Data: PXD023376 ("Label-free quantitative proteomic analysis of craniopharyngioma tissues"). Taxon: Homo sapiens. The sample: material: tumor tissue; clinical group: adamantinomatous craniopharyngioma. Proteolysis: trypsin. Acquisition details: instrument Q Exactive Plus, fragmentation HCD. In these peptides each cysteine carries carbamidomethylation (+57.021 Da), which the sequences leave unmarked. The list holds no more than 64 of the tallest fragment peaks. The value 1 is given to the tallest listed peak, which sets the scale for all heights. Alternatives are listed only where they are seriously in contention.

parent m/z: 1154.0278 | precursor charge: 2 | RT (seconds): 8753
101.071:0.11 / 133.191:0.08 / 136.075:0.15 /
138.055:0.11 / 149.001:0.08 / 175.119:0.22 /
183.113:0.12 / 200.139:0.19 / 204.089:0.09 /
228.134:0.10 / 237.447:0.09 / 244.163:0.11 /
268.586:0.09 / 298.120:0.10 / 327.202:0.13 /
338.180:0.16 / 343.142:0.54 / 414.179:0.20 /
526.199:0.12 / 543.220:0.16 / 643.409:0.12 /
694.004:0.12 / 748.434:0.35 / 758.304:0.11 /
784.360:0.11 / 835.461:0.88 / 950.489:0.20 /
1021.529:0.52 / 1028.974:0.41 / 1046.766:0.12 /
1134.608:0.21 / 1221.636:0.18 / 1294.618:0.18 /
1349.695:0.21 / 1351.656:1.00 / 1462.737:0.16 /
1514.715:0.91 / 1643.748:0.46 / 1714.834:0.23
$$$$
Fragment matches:
  175.119 y1 +R
  338.180 y2 +Y
  748.434 y6
  835.461 y7 +S
  950.489 y8 +D
  1021.529 y9 +A
  1134.608 y10 +L
  1294.618 y11 +C
  1351.656 y12 +G
  1514.715 y13 +Y
  1643.748 y14 +E
  1714.834 y15 +A
  1028.974 y18 2+ +PMN
  343.142 int PMN
  414.179 int PMNA
  543.220 int PMNAE
  136.075 imm(Y)
Sequence: YSPMNAEYGCLADSPSLLYR
Certainty: confident
Modified residues: only the fixed ones | Molecular formula: C101H151N25O33S2 | Precursor mass error: +2.7 ppm | Matched intensity: 72% | Bonds covered: 13 of 19 | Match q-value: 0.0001 | Protein match: FRAS1-related extracellular matrix protein 2 (FREM2, Q5SZK8) | Residues the ladder does not order: Y1-S2, P3-N5, P15-L18
Further peaks fit a co-eluting peptide: QVVSSSEQLQSYQAEIIELR (2+, m/z 1154.09): b2 228.134, b3 327.202, y5 643.409, y10 1221.636, y11 1349.695